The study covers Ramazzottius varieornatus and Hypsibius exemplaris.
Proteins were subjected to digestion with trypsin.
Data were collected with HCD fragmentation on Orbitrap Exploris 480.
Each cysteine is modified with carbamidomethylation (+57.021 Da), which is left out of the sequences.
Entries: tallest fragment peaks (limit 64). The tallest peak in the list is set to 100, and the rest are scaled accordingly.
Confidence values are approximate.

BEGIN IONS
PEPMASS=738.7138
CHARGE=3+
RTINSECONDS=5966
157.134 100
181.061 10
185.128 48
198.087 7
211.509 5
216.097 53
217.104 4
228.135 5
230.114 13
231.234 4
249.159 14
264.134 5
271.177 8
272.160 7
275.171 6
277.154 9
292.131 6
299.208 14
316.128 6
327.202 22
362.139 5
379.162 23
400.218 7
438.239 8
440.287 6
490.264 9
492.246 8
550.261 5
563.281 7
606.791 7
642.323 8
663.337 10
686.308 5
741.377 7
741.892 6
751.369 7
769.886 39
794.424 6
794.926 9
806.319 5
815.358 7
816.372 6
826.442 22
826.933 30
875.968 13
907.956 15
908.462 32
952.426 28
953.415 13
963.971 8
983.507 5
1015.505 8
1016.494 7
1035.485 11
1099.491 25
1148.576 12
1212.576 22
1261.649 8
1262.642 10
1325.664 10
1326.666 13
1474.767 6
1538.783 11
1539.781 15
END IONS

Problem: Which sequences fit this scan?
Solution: ALSQYLGGVILFHETM(+15.99)YQK - high

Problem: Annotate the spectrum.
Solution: 275.17 y2 | 438.24 y3 | 686.31 y5 | 815.36 y6 | 952.43 y7 | 1099.49 y8 | 1212.58 y9 | 606.79 y9(2+) | 1325.66 y10 | 663.34 y10(2+) | 741.38 y12(2+) | 1538.78 y13 | 769.89 y13(2+) | 826.44 y14(2+) | 907.96 y15(2+) | 1015.51 y17(2+) | 185.13 b2 | 272.16 b3 | 400.22 b4 | 563.28 b5 | 1035.49 y8-CH4SO | 1148.58 y9-CH4SO | 1261.65 y10-CH4SO | 1474.77 y13-CH4SO | 794.42 y14-CH4SO(2+) | 983.51 y17-CH4SO(2+) | 157.13 a2 | 198.09 internal SQ-H2O | 216.10 internal SQ | 228.14 internal LGG | 249.16 internal YL-CO | 264.13 internal QY-CO | 277.15 internal YL | 292.13 internal QY | 327.20 internal LGGV | 379.16 internal SQY | 492.25 internal LSQY | 794.93 y14-CH4SO(2+) M+1 | 908.46 y15(2+) M+1 | 1262.64 y10-CH4SO M+1 | 1326.67 y10 M+1 | 1539.78 y13 M+1